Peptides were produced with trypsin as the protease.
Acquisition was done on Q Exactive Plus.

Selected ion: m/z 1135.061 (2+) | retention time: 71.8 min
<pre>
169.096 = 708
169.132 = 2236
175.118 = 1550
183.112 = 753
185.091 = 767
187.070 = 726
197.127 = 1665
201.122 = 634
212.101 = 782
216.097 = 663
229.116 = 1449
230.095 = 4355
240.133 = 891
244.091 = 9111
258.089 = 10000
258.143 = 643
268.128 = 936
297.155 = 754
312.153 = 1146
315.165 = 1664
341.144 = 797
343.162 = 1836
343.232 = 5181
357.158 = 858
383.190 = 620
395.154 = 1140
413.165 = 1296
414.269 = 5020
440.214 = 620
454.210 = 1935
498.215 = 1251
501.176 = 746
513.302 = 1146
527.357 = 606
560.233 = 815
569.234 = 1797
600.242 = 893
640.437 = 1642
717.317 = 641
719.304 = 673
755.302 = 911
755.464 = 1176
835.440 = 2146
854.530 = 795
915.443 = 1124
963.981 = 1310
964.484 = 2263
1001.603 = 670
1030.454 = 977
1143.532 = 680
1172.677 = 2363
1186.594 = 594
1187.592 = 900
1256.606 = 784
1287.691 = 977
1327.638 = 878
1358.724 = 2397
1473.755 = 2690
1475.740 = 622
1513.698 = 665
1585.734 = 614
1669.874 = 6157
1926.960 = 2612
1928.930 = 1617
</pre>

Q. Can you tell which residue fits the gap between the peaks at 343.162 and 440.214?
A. Gap: 97.052 | Match: proline (P) | Residue mass: 97.053

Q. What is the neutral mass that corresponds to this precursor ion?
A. Take the m/z, subtract 1.00728, multiply what remains by 2, and you get 2268.107 Da.

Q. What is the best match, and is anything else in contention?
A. GGEVPC(cam)PVDADGNFVDLIAPVK (firm)

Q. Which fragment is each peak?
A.
169.096: int AP
169.132: int VP-CO
187.070: int GE
197.127: int VP
201.122: int EV-CO
216.097: a3
229.116: int EV
230.095: int PC(cam)-CO
244.091: b3
258.089: int PC(cam)
312.153: int PVD
315.165: a4
343.162: b4
343.232: y3
357.158: int VPC(cam)
383.190: int GEVP
414.269: y4
440.214: b5
454.210: int VPC(cam)P
498.215: int PVDAD
527.357: y5
569.234: int PC(cam)PVD
600.242: b6
640.437: y6
755.464: y7
835.440: y16++
854.530: y8
963.981: y18++
964.484: y18++ isotope
1001.603: y9
1172.677: y11
1287.691: y12
1358.724: y13
1473.755: y14
1669.874: y16
1926.960: y18

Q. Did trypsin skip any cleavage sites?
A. No missed cleavages.

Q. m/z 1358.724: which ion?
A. You are looking at y13 at m/z 1358.724, which corresponds to the last 13 residues (ADGNFVDLIAPVK), charge 1+.